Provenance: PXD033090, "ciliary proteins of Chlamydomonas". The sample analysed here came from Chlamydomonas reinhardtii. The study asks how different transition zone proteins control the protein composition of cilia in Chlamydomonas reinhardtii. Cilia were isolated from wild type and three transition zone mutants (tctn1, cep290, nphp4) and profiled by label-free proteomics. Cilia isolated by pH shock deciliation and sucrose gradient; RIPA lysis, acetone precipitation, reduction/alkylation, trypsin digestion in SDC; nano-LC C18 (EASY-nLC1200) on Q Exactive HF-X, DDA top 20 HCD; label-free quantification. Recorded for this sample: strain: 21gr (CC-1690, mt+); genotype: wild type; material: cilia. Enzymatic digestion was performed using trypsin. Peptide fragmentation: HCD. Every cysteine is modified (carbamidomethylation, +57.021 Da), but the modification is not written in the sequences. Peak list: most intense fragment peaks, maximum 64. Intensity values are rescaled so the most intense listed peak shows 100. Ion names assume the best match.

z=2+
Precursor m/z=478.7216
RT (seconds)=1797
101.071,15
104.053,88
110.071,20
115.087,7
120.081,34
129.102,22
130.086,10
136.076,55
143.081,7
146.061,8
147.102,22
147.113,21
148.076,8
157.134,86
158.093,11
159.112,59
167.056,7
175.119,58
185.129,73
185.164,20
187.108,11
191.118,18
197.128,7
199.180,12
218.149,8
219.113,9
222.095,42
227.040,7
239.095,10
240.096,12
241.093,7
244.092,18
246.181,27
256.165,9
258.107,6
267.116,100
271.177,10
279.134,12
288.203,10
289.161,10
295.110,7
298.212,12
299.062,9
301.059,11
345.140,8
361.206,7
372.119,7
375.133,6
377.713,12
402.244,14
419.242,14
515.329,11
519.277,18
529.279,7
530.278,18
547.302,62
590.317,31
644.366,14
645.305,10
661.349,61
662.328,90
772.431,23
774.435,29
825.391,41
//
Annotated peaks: 101.071 is Q immonium, 104.053 is M immonium, 136.076 is Y immonium, 158.093 is y1-NH3, 175.119 is y1, 267.116 is a2, 271.177 is y2-NH3, 288.203 is y2, 295.110 is b2, 375.133 is DQM internal, 419.242 is y3, 530.278 is y4-NH3, 547.302 is y4, 645.305 is y5-NH3, 662.328 is y5, 825.391 is y6
Ranked matches:
1) MYDQMIR (high)
Mods: none | Monoisotopic mass: 955.4256 Da | Precursor error: +3.2 ppm | Explained intensity: 40% | Backbone bonds with an ion: 6 of 6 | Precursor neutral mass: 955.429 Da